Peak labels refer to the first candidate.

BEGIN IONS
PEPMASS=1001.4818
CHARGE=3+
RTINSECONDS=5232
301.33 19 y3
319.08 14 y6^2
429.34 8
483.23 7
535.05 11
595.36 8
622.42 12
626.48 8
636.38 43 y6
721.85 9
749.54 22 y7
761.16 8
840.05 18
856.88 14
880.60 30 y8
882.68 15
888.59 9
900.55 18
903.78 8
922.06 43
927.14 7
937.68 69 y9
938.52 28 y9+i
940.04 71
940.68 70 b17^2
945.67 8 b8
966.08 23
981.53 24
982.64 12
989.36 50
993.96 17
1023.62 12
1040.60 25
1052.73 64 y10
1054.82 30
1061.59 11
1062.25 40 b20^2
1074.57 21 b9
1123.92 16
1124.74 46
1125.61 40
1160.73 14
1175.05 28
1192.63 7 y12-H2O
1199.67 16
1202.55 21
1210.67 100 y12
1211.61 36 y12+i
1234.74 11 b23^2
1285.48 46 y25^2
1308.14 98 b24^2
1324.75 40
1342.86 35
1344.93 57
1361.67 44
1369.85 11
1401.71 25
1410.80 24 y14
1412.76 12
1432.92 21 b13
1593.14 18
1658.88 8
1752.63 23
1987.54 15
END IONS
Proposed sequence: YRLPSNVDQ(+0.98)SALSC(+57.02)SLSADGMLTFSGPK
Match probability: 40%
Other candidates: YRLPSN(+0.98)VDQSALSC(+57.02)SLSADGMLTFSGPK (confidence 35%); YRLPSNVDQSALSC(+57.02)SLSADGMLTFSGPK isolated at M+1 (confidence 5%)
Measured neutral mass: 3001.424 Da

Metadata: Source species: Rattus norvegicus. Conditions of this sample: strain: Brown Norway; material: retina. Enzymatic digestion was performed using trypsin. Data were collected on LTQ Orbitrap Velos. Expect fragment mass errors of up to 0.5 m/z.